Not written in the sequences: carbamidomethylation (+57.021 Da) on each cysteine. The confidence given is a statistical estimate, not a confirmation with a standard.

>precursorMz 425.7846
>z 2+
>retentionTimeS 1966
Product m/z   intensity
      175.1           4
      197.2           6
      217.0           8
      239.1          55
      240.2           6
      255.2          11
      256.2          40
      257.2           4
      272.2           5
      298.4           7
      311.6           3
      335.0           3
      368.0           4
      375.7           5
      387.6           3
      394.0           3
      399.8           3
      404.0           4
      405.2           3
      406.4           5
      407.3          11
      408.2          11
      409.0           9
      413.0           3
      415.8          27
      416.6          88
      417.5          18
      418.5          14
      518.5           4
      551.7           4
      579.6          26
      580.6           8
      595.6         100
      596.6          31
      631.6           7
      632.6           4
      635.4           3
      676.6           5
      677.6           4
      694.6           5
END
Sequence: VRPLLPR (likely, 70%); or something else (unlikely, 30%)
Measured neutral mass: 849.555 Da
Ion assignments:
595.6: y5
416.6: prec-H2O(2+)
239.1: b2-NH3
256.2: b2
596.6: y5 iso1
579.6: b5
255.2: y2-NH3
580.6: b5 iso1
298.4: y5(2+)
676.6: b6
272.2: y2
175.1: y1

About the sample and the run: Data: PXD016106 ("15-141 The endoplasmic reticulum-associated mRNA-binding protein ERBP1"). Sample: Trypanosoma brucei. Sample conditions: material: bloodstream-form cells, affinity-purified protein complexes; extract: tandem affinity purification eluate. Digestion was done with trypsin. Fragmentation by CID; spectra measured on LTQ Orbitrap. MS2 resolution: low (0.5 m/z tolerance).